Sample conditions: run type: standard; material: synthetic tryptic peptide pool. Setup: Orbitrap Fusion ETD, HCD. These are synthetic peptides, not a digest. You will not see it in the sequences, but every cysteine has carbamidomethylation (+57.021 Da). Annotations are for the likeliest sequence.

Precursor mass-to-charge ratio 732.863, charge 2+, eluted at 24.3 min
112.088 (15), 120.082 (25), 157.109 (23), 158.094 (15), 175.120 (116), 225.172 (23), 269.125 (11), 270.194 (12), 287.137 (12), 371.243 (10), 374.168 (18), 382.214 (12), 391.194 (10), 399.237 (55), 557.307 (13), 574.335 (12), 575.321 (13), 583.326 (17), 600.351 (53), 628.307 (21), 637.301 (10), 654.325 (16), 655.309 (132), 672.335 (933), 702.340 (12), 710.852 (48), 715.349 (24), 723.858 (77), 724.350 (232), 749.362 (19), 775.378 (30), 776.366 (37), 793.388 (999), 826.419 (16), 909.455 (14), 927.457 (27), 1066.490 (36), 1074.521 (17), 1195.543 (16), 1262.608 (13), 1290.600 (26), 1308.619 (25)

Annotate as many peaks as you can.
175.120 y1 +R, 391.194 y3 +SE, 793.388 y7, 1066.490 y10 +GTD, 1195.543 y11 +E, 1308.619 y12 +L, 270.194 b2 +RL, 399.237 b3 +E, 557.307 b5 +GT, 672.335 b6 +D, 826.419 b8 +PG, 927.457 b9 +T, 1074.521 b10 +F, 1290.600 b12 +SE, 157.109 y1-H2O, 158.094 y1-NH3, 287.137 y2-NH3, 374.168 y3-NH3, 775.378 y7-H2O, 776.366 y7-NH3, 382.214 b3-NH3, 654.325 b6-H2O, 655.309 b6-NH3, 909.455 b9-H2O, 637.301 b12-NH3²⁺, 371.243 a3, 1262.608 a12, 723.858 precursor-H2O²⁺, 724.350 precursor-NH3²⁺, 112.088 immonium R-NH3, 120.082 immonium F

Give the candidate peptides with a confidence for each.
RLEGTDPGTFSER [99%]

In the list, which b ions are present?
b2, b3, b5, b6, b8, b9, b10 and b12.

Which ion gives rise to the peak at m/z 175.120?
m/z 175.120 is labelled y1, which refers to the last residue (R), charge 1+.

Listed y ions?
y1, y3, y7, y10, y11 and y12.